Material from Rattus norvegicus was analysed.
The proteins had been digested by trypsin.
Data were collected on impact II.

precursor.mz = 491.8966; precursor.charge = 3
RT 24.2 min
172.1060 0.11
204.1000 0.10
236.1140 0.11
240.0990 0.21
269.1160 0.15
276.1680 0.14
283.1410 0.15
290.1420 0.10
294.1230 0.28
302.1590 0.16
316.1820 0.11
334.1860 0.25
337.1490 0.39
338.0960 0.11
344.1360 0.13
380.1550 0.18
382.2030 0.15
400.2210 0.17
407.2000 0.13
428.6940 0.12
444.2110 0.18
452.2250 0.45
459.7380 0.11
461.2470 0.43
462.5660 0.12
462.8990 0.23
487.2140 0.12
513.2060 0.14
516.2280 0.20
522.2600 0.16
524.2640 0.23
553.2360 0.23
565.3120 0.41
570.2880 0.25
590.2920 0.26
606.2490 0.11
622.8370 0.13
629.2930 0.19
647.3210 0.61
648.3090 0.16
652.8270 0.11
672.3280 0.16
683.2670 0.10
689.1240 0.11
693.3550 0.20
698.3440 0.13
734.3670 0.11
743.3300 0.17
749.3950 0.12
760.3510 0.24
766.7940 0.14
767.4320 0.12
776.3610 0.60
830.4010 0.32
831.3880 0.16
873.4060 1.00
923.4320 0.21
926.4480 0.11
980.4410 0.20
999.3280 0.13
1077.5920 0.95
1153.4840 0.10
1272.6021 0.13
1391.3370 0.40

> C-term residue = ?
R (arginine).

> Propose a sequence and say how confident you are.
GGPGQPGFEGEQGTR
Match confidence: 0.99
Runners-up: -

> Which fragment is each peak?
276.1680: y2
283.1410: internal PGQ
380.1550: b5-17
461.2470: y4
590.2920: y5
629.2930: y6-18
647.3210: y6
776.3610: y7
923.4320: y8
980.4410: y9

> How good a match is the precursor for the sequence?
Computed m/z 491.8954, giving +2.4 ppm error.

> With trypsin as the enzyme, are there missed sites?
Zero missed sites.

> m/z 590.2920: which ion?
m/z 590.2920 is assigned as y5, that is, the last 5 residues (EQGTR), charge 1+.

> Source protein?
Collagen alpha-3(VI) chain (Col6a3, A0A8I6AHL9), residues 2210 to 2224; the same sequence is also encoded elsewhere (other genes: 1).